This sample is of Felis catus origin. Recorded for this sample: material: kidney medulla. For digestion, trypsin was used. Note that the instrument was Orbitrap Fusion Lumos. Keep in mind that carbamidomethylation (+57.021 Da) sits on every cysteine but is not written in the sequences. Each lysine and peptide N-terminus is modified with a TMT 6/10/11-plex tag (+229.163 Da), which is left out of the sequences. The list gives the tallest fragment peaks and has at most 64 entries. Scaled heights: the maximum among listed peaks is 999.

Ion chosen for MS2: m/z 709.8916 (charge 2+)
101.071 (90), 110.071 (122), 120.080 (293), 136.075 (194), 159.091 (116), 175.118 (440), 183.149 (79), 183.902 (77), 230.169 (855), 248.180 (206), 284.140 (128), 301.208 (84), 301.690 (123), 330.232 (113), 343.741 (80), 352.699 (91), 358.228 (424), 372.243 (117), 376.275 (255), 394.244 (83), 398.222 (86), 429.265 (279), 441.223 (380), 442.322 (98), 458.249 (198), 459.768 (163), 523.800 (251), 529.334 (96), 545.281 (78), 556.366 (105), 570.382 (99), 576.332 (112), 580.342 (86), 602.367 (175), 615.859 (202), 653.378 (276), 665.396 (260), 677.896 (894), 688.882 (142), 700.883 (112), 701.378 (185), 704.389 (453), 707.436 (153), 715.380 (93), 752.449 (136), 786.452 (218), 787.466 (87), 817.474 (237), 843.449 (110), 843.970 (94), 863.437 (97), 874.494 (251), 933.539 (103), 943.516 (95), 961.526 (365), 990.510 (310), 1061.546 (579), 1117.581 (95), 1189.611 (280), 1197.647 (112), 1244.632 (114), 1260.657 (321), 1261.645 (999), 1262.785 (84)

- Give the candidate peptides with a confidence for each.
  * QAFQIGSPWR: 99%

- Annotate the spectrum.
  101.07 (immonium Q); 120.08 (immonium F); 159.09 (immonium W); 175.12 (y1); 230.17 (tag ion); 330.23 (a1); 358.23 (b1); 429.27 (b2); 441.22 (y3-NH3); 458.25 (y3); 545.28 (y4); 576.33 (b3); 700.88 (precursor-H2O 2+); 701.38 (precursor-NH3 2+); 704.39 (b4); 715.38 (y6); 817.47 (b5); 843.45 (y7); 874.49 (b6); 943.52 (b7-H2O); 961.53 (b7); 990.51 (y8); 1061.55 (y9)

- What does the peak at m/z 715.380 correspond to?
  The signal at m/z 715.380 corresponds to y6, namely the last 6 residues (IGSPWR), charge 1+.